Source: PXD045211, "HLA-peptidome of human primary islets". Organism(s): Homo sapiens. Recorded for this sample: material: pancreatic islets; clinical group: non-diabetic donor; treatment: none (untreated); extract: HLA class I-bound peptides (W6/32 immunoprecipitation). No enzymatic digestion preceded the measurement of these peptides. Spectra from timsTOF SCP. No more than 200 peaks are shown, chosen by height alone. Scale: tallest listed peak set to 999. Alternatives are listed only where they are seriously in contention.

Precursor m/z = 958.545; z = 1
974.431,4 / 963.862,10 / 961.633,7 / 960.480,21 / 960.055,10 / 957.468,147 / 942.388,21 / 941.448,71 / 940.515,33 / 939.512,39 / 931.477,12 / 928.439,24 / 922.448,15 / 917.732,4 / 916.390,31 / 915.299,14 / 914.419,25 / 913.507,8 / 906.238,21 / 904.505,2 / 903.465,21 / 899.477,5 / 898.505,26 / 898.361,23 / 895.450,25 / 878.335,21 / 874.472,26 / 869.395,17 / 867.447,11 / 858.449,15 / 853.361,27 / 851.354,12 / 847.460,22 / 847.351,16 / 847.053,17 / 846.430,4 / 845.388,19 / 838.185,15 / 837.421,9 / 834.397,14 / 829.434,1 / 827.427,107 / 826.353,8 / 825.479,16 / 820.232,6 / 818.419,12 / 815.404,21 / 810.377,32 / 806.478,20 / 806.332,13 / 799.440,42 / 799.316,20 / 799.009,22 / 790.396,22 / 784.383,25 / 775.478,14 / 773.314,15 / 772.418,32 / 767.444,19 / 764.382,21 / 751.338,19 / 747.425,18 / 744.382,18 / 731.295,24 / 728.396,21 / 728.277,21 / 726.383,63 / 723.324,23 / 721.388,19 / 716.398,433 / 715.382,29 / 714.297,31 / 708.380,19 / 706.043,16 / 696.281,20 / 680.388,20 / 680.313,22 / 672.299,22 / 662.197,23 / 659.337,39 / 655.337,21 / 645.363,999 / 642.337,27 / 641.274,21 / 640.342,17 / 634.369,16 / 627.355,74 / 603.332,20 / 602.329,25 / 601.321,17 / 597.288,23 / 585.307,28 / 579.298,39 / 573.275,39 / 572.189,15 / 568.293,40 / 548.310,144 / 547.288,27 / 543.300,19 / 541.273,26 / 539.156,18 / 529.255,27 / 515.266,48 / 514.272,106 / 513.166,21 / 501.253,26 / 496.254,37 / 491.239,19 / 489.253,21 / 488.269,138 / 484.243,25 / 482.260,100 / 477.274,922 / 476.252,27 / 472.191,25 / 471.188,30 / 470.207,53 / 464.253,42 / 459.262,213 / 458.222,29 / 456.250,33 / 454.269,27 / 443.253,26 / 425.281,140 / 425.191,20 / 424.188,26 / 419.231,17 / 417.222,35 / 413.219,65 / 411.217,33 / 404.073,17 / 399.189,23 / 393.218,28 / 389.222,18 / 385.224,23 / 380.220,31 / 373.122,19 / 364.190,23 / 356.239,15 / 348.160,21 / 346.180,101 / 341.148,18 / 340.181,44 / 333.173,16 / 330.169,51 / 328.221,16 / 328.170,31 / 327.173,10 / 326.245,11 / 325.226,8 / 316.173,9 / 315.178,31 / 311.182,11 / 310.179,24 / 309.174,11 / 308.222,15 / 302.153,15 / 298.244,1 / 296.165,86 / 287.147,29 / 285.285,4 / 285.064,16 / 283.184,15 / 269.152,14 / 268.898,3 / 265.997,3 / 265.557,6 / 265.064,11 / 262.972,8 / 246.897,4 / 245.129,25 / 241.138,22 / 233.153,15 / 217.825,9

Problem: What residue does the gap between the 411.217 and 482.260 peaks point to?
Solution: Gap of 71.043 observed, consistent with residue mass 71.037 for alanine (A).

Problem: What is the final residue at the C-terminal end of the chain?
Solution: L/I, leucine or isoleucine.

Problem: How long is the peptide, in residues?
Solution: It contains 9 residues.

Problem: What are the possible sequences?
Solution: ELAPAPFTL
Confidence: 0.99

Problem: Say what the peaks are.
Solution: 233.153 is y(2); 245.129 is int(PF); 328.170 is int(PFT-H2O); 346.180 is int(PFT); 380.220 is y(3); 393.218 is b(4)-H2O; 411.217 is b(4); 413.219 is int(PAPF); 454.269 is a(5); 459.262 is y(4)-H2O; 464.253 is b(5)-H2O; 477.274 is y(4); 482.260 is b(5); 514.272 is int(PAPFT); 548.310 is y(5); 627.355 is y(6)-H2O; 645.363 is y(6); 708.380 is b(7)-H2O; 716.398 is y(7); 726.383 is b(7); 799.440 is a(8); 827.427 is b(8)

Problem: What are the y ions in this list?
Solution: y2, y3, y4, y5, y6 and y7.

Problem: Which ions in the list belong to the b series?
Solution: b4, b5, b7 and b8.